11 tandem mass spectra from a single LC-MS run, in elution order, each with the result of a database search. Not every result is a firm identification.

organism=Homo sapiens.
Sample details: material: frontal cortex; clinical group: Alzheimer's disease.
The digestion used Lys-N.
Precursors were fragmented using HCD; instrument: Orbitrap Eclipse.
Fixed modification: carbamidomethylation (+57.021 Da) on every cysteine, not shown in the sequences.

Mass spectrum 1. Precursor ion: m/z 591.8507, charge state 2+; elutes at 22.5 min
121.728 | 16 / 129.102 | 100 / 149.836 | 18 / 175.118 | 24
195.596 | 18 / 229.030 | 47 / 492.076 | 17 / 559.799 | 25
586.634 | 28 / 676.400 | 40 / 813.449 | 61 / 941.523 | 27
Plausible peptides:
* KLQHSTSILR	90%
Fragment annotation:
121.728 | 16 = none / 129.102 | 100 = none / 149.836 | 18 = none / 175.118 | 24 = y1
195.596 | 18 = none / 229.030 | 47 = none / 492.076 | 17 = none / 559.799 | 25 = none
586.634 | 28 = none / 676.400 | 40 = y6 / 813.449 | 61 = y7 / 941.523 | 27 = y8

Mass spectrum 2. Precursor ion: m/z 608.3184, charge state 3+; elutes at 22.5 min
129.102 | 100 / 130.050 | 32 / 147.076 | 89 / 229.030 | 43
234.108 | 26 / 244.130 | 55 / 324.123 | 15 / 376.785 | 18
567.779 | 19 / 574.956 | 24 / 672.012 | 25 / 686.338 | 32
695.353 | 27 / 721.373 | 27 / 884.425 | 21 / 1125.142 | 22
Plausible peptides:
* KKTEKSNIEETTISSQ	90%
Fragment annotation:
129.102 | 100 = b2++ / 130.050 | 32 = y1-NH3 / 147.076 | 89 = y1 / 229.030 | 43 = none
234.108 | 26 = y2 / 244.130 | 55 = none / 324.123 | 15 = none / 376.785 | 18 = none
567.779 | 19 = none / 574.956 | 24 = none / 672.012 | 25 = none / 686.338 | 32 = none
695.353 | 27 = b12++ / 721.373 | 27 = none / 884.425 | 21 = none / 1125.142 | 22 = none

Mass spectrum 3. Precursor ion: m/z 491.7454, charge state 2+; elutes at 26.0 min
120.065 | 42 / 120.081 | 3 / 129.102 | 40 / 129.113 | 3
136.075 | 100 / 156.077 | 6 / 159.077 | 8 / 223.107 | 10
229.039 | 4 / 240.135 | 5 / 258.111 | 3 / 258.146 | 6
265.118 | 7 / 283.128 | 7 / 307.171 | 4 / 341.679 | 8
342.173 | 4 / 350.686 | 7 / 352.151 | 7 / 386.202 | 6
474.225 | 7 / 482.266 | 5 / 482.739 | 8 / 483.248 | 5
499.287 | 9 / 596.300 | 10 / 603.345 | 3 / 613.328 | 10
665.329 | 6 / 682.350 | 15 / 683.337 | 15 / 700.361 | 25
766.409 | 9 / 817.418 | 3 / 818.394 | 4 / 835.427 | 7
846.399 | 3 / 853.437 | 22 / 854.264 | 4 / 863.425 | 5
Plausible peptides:
* KEQLNSYT	99%
Fragment annotation:
120.065 | 42 = y1 / 120.081 | 3 = none / 129.102 | 40 = none / 129.113 | 3 = none
136.075 | 100 = imm Y / 156.077 | 6 = none / 159.077 | 8 = none / 223.107 | 10 = none
229.039 | 4 = none / 240.135 | 5 = b2-H2O / 258.111 | 3 = none / 258.146 | 6 = b2
265.118 | 7 = y2-H2O / 283.128 | 7 = y2 / 307.171 | 4 = b5++ / 341.679 | 8 = b6-H2O++
342.173 | 4 = b6-NH3++ / 350.686 | 7 = b6++ / 352.151 | 7 = y3-H2O / 386.202 | 6 = b3
474.225 | 7 = none / 482.266 | 5 = b4-NH3 / 482.739 | 8 = prec-H2O++ / 483.248 | 5 = none
499.287 | 9 = b4 / 596.300 | 10 = b5-NH3 / 603.345 | 3 = none / 613.328 | 10 = b5
665.329 | 6 = none / 682.350 | 15 = b6-H2O / 683.337 | 15 = b6-NH3 / 700.361 | 25 = b6
766.409 | 9 = none / 817.418 | 3 = none / 818.394 | 4 = none / 835.427 | 7 = a7
846.399 | 3 = b7-NH3 / 853.437 | 22 = none / 854.264 | 4 = none / 863.425 | 5 = b7

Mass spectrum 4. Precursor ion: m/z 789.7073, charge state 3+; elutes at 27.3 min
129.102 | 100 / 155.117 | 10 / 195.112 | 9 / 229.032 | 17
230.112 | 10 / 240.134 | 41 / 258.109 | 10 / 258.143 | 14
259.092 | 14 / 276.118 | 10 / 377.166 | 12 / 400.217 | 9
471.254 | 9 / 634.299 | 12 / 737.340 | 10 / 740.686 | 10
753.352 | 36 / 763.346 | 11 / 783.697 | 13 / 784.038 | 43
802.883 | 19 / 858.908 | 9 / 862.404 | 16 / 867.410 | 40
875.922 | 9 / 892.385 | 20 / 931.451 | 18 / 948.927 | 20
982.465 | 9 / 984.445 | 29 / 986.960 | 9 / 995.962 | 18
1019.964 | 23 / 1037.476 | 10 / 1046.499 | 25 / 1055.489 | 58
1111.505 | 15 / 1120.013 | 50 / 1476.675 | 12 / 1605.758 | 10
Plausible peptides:
* KEAAALGSRGSCSTEVEKETQE	99%
Fragment annotation:
129.102 | 100 = none / 155.117 | 10 = none / 195.112 | 9 = none / 229.032 | 17 = none
230.112 | 10 = internal TQ / 240.134 | 41 = b2-H2O / 258.109 | 10 = y2-H2O / 258.143 | 14 = b2
259.092 | 14 = y2-NH3 / 276.118 | 10 = y2 / 377.166 | 12 = y3 / 400.217 | 9 = b4
471.254 | 9 = b5 / 634.299 | 12 = y5 / 737.340 | 10 = none / 740.686 | 10 = none
753.352 | 36 = b15++ / 763.346 | 11 = y6 / 783.697 | 13 = prec-H2O+++ / 784.038 | 43 = prec-NH3+++
802.883 | 19 = b16++ / 858.908 | 9 = none / 862.404 | 16 = y7 / 867.410 | 40 = b17++
875.922 | 9 = none / 892.385 | 20 = y16++ / 931.451 | 18 = b18++ / 948.927 | 20 = y17++
982.465 | 9 = none / 984.445 | 29 = y18++ / 986.960 | 9 = b19-H2O++ / 995.962 | 18 = b19++
1019.964 | 23 = y19++ / 1037.476 | 10 = none / 1046.499 | 25 = b20++ / 1055.489 | 58 = y20++
1111.505 | 15 = y21-NH3++ / 1120.013 | 50 = y21++ / 1476.675 | 12 = none / 1605.758 | 10 = none

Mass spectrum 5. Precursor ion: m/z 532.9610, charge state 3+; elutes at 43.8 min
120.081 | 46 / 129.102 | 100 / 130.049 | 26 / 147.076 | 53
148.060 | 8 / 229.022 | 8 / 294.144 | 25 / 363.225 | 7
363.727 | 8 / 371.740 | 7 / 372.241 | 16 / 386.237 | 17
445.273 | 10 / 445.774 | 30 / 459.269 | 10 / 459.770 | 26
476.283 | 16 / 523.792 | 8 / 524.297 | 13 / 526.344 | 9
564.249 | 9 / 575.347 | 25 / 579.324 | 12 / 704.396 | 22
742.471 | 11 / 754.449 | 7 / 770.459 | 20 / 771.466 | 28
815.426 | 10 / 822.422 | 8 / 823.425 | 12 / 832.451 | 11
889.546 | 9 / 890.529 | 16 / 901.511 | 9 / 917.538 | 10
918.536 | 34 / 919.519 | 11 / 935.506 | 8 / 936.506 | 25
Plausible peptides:
* KHIAEVSQEVTRSL	90%
Fragment annotation:
120.081 | 46 = none / 129.102 | 100 = none / 130.049 | 26 = none / 147.076 | 53 = none
148.060 | 8 = none / 229.022 | 8 = none / 294.144 | 25 = none / 363.225 | 7 = none
363.727 | 8 = none / 371.740 | 7 = none / 372.241 | 16 = none / 386.237 | 17 = none
445.273 | 10 = none / 445.774 | 30 = none / 459.269 | 10 = none / 459.770 | 26 = none
476.283 | 16 = y4 / 523.792 | 8 = none / 524.297 | 13 = none / 526.344 | 9 = none
564.249 | 9 = none / 575.347 | 25 = y5 / 579.324 | 12 = b5 / 704.396 | 22 = y6
742.471 | 11 = none / 754.449 | 7 = none / 770.459 | 20 = none / 771.466 | 28 = none
815.426 | 10 = y7-NH3 / 822.422 | 8 = none / 823.425 | 12 = none / 832.451 | 11 = y7
889.546 | 9 = none / 890.529 | 16 = none / 901.511 | 9 = none / 917.538 | 10 = none
918.536 | 34 = none / 919.519 | 11 = none / 935.506 | 8 = none / 936.506 | 25 = none

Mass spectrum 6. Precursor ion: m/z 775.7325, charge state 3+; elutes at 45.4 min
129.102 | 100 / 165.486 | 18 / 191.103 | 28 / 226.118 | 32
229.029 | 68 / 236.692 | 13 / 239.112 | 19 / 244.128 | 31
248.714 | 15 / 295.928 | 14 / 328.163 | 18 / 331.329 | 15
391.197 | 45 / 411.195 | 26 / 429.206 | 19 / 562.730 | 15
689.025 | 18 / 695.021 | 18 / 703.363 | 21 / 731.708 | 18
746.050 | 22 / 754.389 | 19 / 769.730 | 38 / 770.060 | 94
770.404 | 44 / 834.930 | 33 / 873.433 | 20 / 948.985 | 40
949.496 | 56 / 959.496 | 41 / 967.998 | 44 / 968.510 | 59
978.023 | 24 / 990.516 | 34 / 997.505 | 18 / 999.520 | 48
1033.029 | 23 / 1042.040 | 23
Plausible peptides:
* KDFPIAKGERQSPVDIDTHTA	90%
Fragment annotation:
129.102 | 100 = none / 165.486 | 18 = none / 191.103 | 28 = y2 / 226.118 | 32 = b2-H2O
229.029 | 68 = none / 236.692 | 13 = none / 239.112 | 19 = internal TH / 244.128 | 31 = b2
248.714 | 15 = none / 295.928 | 14 = none / 328.163 | 18 = y3 / 331.329 | 15 = none
391.197 | 45 = b3 / 411.195 | 26 = y4-H2O / 429.206 | 19 = y4 / 562.730 | 15 = none
689.025 | 18 = none / 695.021 | 18 = none / 703.363 | 21 = none / 731.708 | 18 = none
746.050 | 22 = none / 754.389 | 19 = none / 769.730 | 38 = prec-H2O+++ / 770.060 | 94 = prec-NH3+++
770.404 | 44 = none / 834.930 | 33 = b15++ / 873.433 | 20 = none / 948.985 | 40 = b17++
949.496 | 56 = none / 959.496 | 41 = y18-NH3++ / 967.998 | 44 = y18++ / 968.510 | 59 = b9-H2O
978.023 | 24 = none / 990.516 | 34 = b18-H2O++ / 997.505 | 18 = none / 999.520 | 48 = b18++
1033.029 | 23 = y19-NH3++ / 1042.040 | 23 = none

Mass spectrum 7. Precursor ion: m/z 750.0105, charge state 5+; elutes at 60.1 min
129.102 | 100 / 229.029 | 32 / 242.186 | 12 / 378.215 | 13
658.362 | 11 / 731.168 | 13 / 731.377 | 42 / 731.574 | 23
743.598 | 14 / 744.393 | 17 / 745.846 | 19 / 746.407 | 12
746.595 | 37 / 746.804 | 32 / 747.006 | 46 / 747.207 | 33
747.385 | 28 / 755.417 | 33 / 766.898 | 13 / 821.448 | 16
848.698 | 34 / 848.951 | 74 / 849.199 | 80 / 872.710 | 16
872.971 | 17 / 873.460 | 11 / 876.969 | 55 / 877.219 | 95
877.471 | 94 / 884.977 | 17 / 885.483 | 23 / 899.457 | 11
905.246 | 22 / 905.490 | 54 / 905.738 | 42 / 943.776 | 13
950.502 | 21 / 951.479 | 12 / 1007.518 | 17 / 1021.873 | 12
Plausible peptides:
* KLIGTAVPQRTSPTGPKNMQTSGRLSNVAPPCILR	60%
Fragment annotation:
129.102 | 100 = none / 229.029 | 32 = none / 242.186 | 12 = b2 / 378.215 | 13 = y6++
658.362 | 11 = y5 / 731.168 | 13 = none / 731.377 | 42 = none / 731.574 | 23 = none
743.598 | 14 = none / 744.393 | 17 = none / 745.846 | 19 = none / 746.407 | 12 = prec-H2O^5
746.595 | 37 = prec-NH3^5 / 746.804 | 32 = none / 747.006 | 46 = none / 747.207 | 33 = none
747.385 | 28 = none / 755.417 | 33 = y6 / 766.898 | 13 = none / 821.448 | 16 = none
848.698 | 34 = none / 848.951 | 74 = none / 849.199 | 80 = none / 872.710 | 16 = none
872.971 | 17 = none / 873.460 | 11 = none / 876.969 | 55 = none / 877.219 | 95 = none
877.471 | 94 = none / 884.977 | 17 = y16++ / 885.483 | 23 = y16++ isotope / 899.457 | 11 = none
905.246 | 22 = none / 905.490 | 54 = none / 905.738 | 42 = none / 943.776 | 13 = none
950.502 | 21 = y17++ / 951.479 | 12 = none / 1007.518 | 17 = y18++ / 1021.873 | 12 = y28+++

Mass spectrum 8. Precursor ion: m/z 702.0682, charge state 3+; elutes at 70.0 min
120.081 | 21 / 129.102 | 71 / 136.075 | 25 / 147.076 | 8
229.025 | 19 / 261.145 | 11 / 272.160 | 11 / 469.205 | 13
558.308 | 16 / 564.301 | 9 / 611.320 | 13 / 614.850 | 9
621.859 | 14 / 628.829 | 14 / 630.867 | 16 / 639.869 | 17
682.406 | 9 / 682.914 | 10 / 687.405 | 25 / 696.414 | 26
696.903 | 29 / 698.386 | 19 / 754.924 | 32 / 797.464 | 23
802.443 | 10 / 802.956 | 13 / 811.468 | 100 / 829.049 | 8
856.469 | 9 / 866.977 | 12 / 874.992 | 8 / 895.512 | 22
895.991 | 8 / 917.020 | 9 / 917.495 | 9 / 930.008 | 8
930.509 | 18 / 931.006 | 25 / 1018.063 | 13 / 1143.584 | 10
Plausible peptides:
* KRQSHLLLQSSIPDQQLL	90%
Fragment annotation:
120.081 | 21 = none / 129.102 | 71 = none / 136.075 | 25 = none / 147.076 | 8 = none
229.025 | 19 = none / 261.145 | 11 = none / 272.160 | 11 = none / 469.205 | 13 = none
558.308 | 16 = none / 564.301 | 9 = none / 611.320 | 13 = none / 614.850 | 9 = none
621.859 | 14 = none / 628.829 | 14 = none / 630.867 | 16 = b11-H2O++ / 639.869 | 17 = b11++
682.406 | 9 = none / 682.914 | 10 = none / 687.405 | 25 = b12-H2O++ / 696.414 | 26 = b12++
696.903 | 29 = none / 698.386 | 19 = none / 754.924 | 32 = none / 797.464 | 23 = none
802.443 | 10 = b14++ / 802.956 | 13 = y14++ / 811.468 | 100 = none / 829.049 | 8 = none
856.469 | 9 = none / 866.977 | 12 = none / 874.992 | 8 = none / 895.512 | 22 = none
895.991 | 8 = none / 917.020 | 9 = none / 917.495 | 9 = none / 930.008 | 8 = none
930.509 | 18 = b16++ / 931.006 | 25 = b16++ isotope / 1018.063 | 13 = none / 1143.584 | 10 = none

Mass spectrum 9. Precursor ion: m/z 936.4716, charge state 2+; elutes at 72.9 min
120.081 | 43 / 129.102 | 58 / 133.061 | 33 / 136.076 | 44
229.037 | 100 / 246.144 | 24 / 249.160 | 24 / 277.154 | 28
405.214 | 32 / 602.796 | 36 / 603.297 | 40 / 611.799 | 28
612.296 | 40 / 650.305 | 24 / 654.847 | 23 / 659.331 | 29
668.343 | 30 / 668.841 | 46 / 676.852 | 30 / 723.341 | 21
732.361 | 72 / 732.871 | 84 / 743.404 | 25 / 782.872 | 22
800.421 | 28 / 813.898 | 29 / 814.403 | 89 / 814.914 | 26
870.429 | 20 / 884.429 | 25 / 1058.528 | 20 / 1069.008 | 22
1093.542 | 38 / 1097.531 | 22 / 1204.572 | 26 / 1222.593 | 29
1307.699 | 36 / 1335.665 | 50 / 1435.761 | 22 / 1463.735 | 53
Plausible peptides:
* KRSIEEACFTLQYLN	90%
Fragment annotation:
120.081 | 43 = imm F / 129.102 | 58 = none / 133.061 | 33 = y1 / 136.076 | 44 = imm Y
229.037 | 100 = none / 246.144 | 24 = y2 / 249.160 | 24 = none / 277.154 | 28 = none
405.214 | 32 = internal LQY / 602.796 | 36 = b10-H2O++ / 603.297 | 40 = b10-H2O++ isotope / 611.799 | 28 = b10++
612.296 | 40 = b10++ isotope / 650.305 | 24 = none / 654.847 | 23 = none / 659.331 | 29 = b11-H2O++
668.343 | 30 = b11++ / 668.841 | 46 = b11++ isotope / 676.852 | 30 = none / 723.341 | 21 = none
732.361 | 72 = b12++ / 732.871 | 84 = none / 743.404 | 25 = b6 / 782.872 | 22 = none
800.421 | 28 = none / 813.898 | 29 = b13++ / 814.403 | 89 = none / 814.914 | 26 = none
870.429 | 20 = b14++ / 884.429 | 25 = none / 1058.528 | 20 = none / 1069.008 | 22 = none
1093.542 | 38 = none / 1097.531 | 22 = none / 1204.572 | 26 = b10-H2O / 1222.593 | 29 = b10
1307.699 | 36 = none / 1335.665 | 50 = b11 / 1435.761 | 22 = none / 1463.735 | 53 = b12

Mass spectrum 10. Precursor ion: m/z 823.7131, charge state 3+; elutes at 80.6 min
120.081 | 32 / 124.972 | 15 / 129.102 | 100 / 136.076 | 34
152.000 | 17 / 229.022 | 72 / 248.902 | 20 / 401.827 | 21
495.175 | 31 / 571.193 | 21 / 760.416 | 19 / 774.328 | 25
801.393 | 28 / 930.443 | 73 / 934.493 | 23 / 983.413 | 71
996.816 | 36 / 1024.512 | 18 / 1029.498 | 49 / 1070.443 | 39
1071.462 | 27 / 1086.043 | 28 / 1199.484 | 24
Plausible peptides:
* KECQAALEVLQESPLYDCRC	90%
Fragment annotation:
120.081 | 32 = none / 124.972 | 15 = none / 129.102 | 100 = none / 136.076 | 34 = imm Y
152.000 | 17 = none / 229.022 | 72 = none / 248.902 | 20 = none / 401.827 | 21 = none
495.175 | 31 = y3 / 571.193 | 21 = none / 760.416 | 19 = none / 774.328 | 25 = none
801.393 | 28 = b7 / 930.443 | 73 = b8 / 934.493 | 23 = none / 983.413 | 71 = y7
996.816 | 36 = none / 1024.512 | 18 = none / 1029.498 | 49 = b9 / 1070.443 | 39 = y8
1071.462 | 27 = none / 1086.043 | 28 = none / 1199.484 | 24 = y9

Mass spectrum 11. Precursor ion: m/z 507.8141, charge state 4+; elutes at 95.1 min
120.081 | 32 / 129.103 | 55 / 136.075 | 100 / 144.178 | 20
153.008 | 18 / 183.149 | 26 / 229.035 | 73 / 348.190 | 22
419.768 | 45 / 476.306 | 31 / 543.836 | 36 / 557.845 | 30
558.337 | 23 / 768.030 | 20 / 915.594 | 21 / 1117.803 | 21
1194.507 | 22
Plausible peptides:
* KRLQIAQLYPISIFIKP	60%
Fragment annotation:
120.081 | 32 = imm F / 129.103 | 55 = none / 136.075 | 100 = imm Y / 144.178 | 20 = none
153.008 | 18 = none / 183.149 | 26 = none / 229.035 | 73 = none / 348.190 | 22 = internal SIF
419.768 | 45 = b7++ / 476.306 | 31 = b8++ / 543.836 | 36 = none / 557.845 | 30 = b9++
558.337 | 23 = none / 768.030 | 20 = none / 915.594 | 21 = none / 1117.803 | 21 = none
1194.507 | 22 = none